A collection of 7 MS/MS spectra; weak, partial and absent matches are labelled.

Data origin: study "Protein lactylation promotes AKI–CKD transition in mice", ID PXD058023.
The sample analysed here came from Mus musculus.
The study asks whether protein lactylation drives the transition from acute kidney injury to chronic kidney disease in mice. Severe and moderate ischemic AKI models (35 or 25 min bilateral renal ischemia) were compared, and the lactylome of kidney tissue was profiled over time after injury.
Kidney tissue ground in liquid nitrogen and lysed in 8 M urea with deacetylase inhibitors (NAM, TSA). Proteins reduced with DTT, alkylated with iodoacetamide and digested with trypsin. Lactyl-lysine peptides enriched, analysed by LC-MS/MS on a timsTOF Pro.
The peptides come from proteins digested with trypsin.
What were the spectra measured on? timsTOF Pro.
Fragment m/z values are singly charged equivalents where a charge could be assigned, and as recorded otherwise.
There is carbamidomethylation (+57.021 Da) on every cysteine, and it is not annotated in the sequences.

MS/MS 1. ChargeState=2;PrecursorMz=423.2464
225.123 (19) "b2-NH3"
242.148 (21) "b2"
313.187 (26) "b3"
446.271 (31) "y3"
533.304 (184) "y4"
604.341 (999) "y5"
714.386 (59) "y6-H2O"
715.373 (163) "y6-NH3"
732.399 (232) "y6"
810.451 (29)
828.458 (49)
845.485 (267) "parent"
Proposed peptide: LQASK(+72.02)AR
Certainty: moderate

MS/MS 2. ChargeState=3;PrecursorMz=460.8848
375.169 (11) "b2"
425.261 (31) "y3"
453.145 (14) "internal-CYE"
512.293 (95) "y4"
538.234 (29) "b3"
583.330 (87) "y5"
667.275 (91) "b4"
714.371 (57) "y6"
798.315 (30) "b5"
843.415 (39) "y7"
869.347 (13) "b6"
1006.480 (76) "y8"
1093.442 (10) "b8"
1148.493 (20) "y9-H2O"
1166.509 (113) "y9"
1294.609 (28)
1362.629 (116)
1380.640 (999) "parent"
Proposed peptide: K(+86.04)CYEMASHLR
Certainty: strong
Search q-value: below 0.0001
Source protein: Profilin-1 (Pfn1, P62962)

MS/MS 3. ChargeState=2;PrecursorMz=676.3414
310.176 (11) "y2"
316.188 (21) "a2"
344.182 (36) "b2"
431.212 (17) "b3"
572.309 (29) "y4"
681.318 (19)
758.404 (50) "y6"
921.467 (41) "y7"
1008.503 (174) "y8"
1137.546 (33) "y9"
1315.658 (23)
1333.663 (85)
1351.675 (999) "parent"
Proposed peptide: K(+86.04)ESYSVYVYK
Certainty: strong
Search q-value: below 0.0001

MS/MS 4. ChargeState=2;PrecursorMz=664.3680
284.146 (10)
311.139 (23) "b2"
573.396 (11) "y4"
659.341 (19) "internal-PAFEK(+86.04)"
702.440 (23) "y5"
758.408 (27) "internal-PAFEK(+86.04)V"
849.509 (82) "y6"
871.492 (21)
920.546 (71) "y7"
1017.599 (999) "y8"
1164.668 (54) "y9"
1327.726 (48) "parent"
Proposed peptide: YFPAFEK(+86.04)VLK
Certainty: strong
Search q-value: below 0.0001
Source protein: Glutathione S-transferase A3 (Gsta3, P30115)

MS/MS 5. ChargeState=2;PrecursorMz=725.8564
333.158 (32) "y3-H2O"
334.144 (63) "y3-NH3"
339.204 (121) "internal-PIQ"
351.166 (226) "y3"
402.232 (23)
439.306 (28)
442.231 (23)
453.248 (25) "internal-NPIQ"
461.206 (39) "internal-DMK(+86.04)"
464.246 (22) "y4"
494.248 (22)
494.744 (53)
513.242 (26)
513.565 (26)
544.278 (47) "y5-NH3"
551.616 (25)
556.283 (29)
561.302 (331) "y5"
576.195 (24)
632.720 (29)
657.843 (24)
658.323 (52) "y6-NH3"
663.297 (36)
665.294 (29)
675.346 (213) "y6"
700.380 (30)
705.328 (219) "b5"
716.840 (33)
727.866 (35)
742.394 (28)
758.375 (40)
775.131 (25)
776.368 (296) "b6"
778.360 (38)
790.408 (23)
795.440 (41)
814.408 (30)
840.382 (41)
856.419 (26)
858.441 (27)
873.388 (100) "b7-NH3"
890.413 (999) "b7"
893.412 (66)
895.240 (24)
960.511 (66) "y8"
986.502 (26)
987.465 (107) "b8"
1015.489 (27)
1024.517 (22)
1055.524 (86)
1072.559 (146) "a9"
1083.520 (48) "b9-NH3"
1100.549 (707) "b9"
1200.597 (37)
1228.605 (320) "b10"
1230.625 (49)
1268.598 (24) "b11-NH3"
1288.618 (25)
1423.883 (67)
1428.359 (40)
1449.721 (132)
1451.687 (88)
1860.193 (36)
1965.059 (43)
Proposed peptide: MLDMK(+86.04)ANPIQGF
Certainty: strong
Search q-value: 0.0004
Source protein: Cytochrome c oxidase subunit 4 isoform 1, mitochondrial (Cox4i1, P19783)
Peptide ends: one end was not made by the enzyme

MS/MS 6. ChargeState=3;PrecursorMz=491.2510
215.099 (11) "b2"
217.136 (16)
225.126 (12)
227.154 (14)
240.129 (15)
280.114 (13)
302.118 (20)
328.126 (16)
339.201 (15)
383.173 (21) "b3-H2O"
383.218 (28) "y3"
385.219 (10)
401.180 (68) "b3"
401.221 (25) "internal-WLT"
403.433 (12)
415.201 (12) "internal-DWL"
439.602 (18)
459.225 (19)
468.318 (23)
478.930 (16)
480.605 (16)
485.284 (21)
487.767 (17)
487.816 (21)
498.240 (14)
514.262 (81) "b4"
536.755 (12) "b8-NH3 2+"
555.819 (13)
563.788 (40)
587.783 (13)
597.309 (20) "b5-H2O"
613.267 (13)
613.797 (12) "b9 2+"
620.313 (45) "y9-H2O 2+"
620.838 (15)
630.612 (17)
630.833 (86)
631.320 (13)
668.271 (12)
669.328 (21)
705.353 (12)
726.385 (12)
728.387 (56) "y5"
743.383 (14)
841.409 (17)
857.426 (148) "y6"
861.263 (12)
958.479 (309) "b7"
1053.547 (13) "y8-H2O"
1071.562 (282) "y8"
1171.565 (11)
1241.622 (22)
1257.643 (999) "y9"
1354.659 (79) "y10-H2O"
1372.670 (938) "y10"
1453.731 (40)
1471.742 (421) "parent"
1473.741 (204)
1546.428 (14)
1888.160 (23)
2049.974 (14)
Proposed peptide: VDWLTEK(+86.04)MHAR
Certainty: strong
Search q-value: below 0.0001

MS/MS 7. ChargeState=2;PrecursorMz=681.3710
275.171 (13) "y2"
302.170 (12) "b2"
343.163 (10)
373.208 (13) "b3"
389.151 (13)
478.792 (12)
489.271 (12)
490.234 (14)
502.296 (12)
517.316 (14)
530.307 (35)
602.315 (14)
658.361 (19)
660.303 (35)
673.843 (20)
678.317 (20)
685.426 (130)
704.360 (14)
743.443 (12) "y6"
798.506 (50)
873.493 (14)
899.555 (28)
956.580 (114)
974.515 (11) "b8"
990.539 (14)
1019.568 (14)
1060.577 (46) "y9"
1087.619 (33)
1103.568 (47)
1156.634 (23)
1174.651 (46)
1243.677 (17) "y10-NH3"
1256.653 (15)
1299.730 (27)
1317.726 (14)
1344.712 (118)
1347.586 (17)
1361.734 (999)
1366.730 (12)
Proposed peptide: TK(+72.02)AM(+15.99)VNLQIQK
Certainty: weak